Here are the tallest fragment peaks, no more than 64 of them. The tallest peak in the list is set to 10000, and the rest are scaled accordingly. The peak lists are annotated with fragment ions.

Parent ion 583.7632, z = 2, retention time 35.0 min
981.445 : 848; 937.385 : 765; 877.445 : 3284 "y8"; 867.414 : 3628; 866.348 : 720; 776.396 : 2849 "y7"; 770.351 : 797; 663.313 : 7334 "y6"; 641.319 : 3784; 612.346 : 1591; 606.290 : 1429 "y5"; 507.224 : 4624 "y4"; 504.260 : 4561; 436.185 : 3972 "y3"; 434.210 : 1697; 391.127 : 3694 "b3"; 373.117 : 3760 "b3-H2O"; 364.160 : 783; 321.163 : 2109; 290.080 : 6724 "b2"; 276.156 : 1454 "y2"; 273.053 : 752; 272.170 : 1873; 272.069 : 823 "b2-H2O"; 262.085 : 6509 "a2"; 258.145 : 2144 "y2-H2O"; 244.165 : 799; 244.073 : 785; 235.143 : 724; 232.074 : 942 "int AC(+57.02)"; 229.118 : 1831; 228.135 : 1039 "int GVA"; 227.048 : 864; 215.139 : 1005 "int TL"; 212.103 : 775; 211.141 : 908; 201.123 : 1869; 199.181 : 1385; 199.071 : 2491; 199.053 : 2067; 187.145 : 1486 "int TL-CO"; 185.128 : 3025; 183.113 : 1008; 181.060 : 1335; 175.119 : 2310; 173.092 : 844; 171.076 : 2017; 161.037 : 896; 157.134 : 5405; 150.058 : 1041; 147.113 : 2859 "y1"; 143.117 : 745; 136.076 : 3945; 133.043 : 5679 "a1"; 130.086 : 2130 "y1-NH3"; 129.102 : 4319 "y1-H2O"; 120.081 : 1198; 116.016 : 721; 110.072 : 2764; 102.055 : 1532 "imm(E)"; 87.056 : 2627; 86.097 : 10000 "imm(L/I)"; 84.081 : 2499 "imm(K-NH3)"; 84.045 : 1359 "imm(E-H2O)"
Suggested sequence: C(+57.02)ETLGVAC(+57.02)EK - 0.99
Modified residues: carbamidomethylation on C1 and carbamidomethylation on C8 | Molecular formula: C46H79N13O18S2 | Calculated mass: 1165.5107 Da | Mass error: +0.9 ppm | Matched intensity: 55% | Backbone bonds with an ion: 8 of 9 | Residues the ladder does not order: C1-E2

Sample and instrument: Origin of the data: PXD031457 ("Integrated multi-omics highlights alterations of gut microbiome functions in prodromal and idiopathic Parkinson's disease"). Conditions of this sample: organism: human gut metagenome; material: feces. The sample was digested using trypsin. Tandem mass spectra were obtained on Q Exactive HF.